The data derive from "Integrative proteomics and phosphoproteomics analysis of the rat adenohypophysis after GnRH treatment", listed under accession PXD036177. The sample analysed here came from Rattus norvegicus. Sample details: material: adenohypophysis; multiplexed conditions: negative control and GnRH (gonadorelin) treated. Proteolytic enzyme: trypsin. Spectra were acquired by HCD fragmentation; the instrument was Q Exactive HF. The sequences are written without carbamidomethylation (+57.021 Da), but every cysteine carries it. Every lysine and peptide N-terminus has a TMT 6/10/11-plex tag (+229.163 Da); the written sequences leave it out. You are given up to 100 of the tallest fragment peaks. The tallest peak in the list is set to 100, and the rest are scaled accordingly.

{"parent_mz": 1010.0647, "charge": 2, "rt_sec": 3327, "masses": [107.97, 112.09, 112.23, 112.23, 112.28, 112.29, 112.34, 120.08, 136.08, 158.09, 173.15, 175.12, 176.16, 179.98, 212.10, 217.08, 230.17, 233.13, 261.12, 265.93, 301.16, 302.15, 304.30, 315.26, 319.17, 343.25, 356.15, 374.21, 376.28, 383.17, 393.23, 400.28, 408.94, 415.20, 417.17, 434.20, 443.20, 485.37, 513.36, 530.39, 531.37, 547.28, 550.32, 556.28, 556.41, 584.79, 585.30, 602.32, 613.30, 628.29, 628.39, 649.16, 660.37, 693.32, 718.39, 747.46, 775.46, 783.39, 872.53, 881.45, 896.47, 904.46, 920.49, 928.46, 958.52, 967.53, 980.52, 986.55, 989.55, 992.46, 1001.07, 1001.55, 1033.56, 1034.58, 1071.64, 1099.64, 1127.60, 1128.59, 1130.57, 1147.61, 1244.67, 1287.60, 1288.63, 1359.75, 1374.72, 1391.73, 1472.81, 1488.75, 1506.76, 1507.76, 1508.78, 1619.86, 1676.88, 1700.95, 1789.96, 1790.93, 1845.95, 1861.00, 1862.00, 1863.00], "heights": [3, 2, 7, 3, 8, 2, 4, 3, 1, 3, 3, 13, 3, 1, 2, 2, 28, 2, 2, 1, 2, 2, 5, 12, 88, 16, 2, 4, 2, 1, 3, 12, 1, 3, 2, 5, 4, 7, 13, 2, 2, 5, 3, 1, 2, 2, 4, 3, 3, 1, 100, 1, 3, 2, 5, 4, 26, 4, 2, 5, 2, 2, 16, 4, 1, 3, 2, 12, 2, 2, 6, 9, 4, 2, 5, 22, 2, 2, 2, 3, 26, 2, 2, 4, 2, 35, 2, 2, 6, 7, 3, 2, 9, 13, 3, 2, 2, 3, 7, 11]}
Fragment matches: R-NH3 immonium = 112.09; F immonium = 120.08; Y immonium = 136.08; y1-NH3 = 158.09; y1 = 175.12; internal-PN = 212.10; cleaved tag = 230.17; internal-PY-CO = 233.13; internal-PY = 261.12; y3-H2O = 301.16; y3-NH3 = 302.15; a1 = 315.26; y3 = 319.17; b1 = 343.25; internal-LPY = 374.21; b2 = 400.28; y4-NH3 = 417.17; y4 = 434.20; a3 = 485.37; b3 = 513.36; y5 = 547.28; internal-PNLPY = 585.30; internal-PYLID = 602.32; b4 = 628.39; y6 = 660.37; a5 = 747.46; b5 = 775.46; y8 = 920.49; b7 = 986.55; precursor-NH3(2+) = 1001.55; y9 = 1033.56; a8 = 1071.64; b8 = 1099.64; y10 = 1147.61; y11 = 1244.67; b10 = 1359.75; y12 = 1391.73; y13-H2O = 1488.75; y13 = 1506.76; y13 M+1 = 1507.76; y14 = 1619.86; y15 = 1676.88; b13 = 1700.95
Sequences that fit:
#1 LGLDFPNLPYLIDGSR (almost certain, 99%)
Modifications: only the fixed ones
Elemental formula: C91[13C]4H148N21[15N]O26
Monoisotopic mass: 2018.1040 Da
Precursor mass error: +5.4 ppm
Explained intensity: 77%
Measured neutral mass: 2018.115 Da